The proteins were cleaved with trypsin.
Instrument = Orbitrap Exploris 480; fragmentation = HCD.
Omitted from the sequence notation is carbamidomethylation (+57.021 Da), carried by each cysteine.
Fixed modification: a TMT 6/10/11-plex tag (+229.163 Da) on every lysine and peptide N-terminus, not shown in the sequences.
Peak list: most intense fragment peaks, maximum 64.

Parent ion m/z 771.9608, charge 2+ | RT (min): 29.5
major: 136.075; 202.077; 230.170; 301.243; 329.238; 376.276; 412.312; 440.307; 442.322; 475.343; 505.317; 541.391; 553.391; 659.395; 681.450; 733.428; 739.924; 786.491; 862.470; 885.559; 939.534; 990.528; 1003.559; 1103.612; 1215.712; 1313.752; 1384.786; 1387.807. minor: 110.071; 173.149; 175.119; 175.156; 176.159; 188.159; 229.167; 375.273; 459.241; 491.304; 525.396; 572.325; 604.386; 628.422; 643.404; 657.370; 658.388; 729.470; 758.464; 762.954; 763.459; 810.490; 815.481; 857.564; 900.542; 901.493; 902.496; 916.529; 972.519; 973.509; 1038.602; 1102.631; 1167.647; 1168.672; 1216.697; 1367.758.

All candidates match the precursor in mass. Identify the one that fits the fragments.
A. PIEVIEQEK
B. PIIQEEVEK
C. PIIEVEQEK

The answer is PIIQEEVEK, option B. Count of matched b and y ions: 7 for A, 15 for B and 9 for C.

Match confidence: 99%
Identified fragments:
376.276 → y1
505.317 → y2
604.386 → y3
733.428 → y4
862.470 → y5
990.528 → y6
1103.612 → y7
1216.697 → y8
440.307 → b2
553.391 → b3
681.450 → b4
810.490 → b5
939.534 → b6
1038.602 → b7
1167.647 → b8
972.519 → y6-H2O
973.509 → y6-NH3
412.312 → a2
525.396 → a3
762.954 → precursor-H2O^2
230.170 → intact tag